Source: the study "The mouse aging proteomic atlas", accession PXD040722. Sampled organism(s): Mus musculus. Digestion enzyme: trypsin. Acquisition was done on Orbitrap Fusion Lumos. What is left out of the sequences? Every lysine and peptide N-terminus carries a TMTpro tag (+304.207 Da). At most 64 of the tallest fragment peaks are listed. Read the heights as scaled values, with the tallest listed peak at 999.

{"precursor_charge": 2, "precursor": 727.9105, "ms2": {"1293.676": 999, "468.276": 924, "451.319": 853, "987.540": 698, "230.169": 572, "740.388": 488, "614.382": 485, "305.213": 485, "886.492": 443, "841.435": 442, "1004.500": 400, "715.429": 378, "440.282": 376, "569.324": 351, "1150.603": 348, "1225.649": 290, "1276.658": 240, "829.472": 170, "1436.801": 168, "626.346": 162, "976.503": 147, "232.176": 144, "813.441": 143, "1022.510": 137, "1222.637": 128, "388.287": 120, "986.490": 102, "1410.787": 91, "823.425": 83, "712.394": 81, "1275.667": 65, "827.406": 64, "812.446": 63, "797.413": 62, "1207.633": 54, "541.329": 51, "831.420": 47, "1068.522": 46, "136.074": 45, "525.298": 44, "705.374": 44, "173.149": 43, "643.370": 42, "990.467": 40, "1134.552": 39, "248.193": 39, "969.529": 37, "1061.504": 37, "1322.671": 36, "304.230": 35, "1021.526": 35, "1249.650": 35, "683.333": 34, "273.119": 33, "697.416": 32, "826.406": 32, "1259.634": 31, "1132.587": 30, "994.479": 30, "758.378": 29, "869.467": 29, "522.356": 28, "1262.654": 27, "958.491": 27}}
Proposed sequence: YTGNTYK, 99%
Elemental formula: C54[13C]14H105N11[15N]4O19
Precursor error: +0.2 ppm
Explained intensity: 63%
Bond coverage: 6 of 6
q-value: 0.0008
Taxon: Mus musculus
Explained peaks:
136.074: immonium Y
273.119: int. TGN
305.213: tag ion
440.282: a1+
451.319: y1+
468.276: b1+
541.329: a2+
569.324: b2+
614.382: y2+
626.346: b3+
697.416: y3-H2O+
712.394: a4+
715.429: y3+
740.388: b4+
812.446: y4-NH3+
813.441: a5+
823.425: b5-H2O+
829.472: y4+
841.435: b5+
869.467: y5-NH3+
886.492: y5+
969.529: y6-H2O+
976.503: a6+
986.490: b6-H2O+
987.540: y6+
1004.500: b6+